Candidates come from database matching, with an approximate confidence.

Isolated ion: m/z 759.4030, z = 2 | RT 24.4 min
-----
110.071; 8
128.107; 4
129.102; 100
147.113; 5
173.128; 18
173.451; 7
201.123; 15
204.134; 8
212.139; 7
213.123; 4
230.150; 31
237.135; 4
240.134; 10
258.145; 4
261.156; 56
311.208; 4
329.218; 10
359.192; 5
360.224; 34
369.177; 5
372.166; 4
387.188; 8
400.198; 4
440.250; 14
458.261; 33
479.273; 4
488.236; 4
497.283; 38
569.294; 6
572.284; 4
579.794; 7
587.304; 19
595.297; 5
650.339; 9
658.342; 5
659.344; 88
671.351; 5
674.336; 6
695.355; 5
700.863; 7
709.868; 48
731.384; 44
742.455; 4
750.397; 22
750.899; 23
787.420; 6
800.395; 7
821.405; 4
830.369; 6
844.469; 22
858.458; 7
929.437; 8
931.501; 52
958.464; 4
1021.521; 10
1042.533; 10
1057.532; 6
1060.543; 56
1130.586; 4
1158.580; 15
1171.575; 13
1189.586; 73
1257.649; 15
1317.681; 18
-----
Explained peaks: y1 +K 147.113 | y2 +G 204.134 | y3 +G 261.156 | y4 +V 360.224 | y5 +H 497.283 | y7 +AY 731.384 | y8 +L 844.469 | y9 +S 931.501 | y10 +E 1060.543 | y11 +E 1189.586 | y11^2 595.297 | y12 +K 1317.681 | y12^2 659.344 | y13^2 +T 709.868 | b2 +VT 201.123 | b3 +K 329.218 | b4 +E 458.261 | b5 +E 587.304 | b6 +S 674.336 | b7 +L 787.420 | b8 +A 858.458 | b9 +Y 1021.521 | b10 +H 1158.580 | b10^2 579.794 | b11 +V 1257.649 | y1-H2O 129.102 | y10-H2O 1042.533 | y11-H2O 1171.575 | y12-H2O^2 650.339 | y13-H2O^2 700.863 | b3-H2O 311.208 | b4-H2O 440.250 | b5-H2O 569.294 | a2 173.128 | a10 1130.586 | p-H2O^2 750.397 | internal TK-H2O 212.139 | internal TK 230.150 | internal HV 237.135 | internal KE-H2O 240.134 | internal KE 258.145 | internal TKE 359.192 | internal KEE-H2O 369.177 | internal AYH 372.166 | internal KEE 387.188 | internal YHV 400.198 | internal TKEE 488.236 | H immonium 110.071 | p-H2O^2+i 750.899
Candidate: VTKEESLAYHVGGK
How sure: 99%
Could also be: -
Modified residues: none
Theoretical neutral mass: 1516.7886 Da
Cleavages seen: 13 of 13
Source protein: NADP-dependent malic enzyme (maeB, A0AA86AQ67)
Protein positions: 7-20
Precursor neutral mass: 1516.791 Da
Residues the ladder does not order: none

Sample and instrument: Organisms in this study: Sulfurospirillum multivorans and Sulfurospirillum cavolei NBRC 109482. The protease here was trypsin. Instrument: Orbitrap Fusion; fragmentation: HCD.